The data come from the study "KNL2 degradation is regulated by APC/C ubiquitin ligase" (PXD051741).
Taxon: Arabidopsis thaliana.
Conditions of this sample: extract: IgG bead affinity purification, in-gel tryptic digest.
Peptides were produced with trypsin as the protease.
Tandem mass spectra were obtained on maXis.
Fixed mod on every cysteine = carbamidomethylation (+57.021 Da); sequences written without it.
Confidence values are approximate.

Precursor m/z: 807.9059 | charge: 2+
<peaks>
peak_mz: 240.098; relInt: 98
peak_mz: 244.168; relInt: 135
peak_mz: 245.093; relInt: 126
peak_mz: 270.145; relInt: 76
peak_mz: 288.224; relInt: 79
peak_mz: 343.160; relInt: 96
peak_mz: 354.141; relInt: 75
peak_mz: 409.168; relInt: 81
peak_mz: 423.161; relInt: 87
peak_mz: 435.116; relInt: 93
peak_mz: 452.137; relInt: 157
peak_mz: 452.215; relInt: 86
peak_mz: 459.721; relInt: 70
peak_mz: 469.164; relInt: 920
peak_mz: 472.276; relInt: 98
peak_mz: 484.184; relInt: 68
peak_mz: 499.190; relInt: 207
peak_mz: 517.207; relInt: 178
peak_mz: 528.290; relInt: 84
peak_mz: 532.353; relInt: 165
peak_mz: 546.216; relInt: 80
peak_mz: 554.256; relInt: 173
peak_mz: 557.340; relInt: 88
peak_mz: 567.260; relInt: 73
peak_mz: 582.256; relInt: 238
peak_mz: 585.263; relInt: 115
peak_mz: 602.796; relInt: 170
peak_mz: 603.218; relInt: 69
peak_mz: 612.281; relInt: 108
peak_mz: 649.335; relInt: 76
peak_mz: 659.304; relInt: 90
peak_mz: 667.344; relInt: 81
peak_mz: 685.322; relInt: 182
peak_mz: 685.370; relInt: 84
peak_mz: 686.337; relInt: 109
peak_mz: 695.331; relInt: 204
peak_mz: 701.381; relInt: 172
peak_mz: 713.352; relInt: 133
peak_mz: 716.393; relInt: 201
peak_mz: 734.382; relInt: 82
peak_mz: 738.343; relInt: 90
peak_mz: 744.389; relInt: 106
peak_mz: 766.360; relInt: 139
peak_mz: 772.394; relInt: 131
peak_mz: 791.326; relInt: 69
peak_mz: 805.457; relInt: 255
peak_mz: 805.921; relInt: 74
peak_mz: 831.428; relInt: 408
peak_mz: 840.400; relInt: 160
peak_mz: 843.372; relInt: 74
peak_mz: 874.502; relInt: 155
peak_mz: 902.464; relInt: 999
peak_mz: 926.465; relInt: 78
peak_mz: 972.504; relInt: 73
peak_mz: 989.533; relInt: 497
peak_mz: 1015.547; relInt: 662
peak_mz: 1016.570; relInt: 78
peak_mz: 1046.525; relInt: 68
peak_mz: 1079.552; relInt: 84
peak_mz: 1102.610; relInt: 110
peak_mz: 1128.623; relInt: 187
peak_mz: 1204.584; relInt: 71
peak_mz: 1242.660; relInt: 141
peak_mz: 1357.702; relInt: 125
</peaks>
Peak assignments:
- 902.464: y8
- 469.164: b4-H2O
- 1015.547: y9
- 831.428: y7
- 582.256: b5-H2O
- 695.331: b6-H2O
- 1128.623: y10
- 244.168: y2
- 713.352: b6
- 1357.702: y12
- 240.098: b2-H2O
- 472.276: y4
- 343.160: internal NDL
- 734.382: y13-H2O^2
- 354.141: b3-H2O
ID: EQNDLLADLMDIPK, very strong, 99%
Modifications: none; Theoretical neutral mass: 1613.7971 Da; Precursor mass error: +0.1 ppm; Matched intensity: 43%; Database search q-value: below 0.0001; Observed mass: 1613.797 Da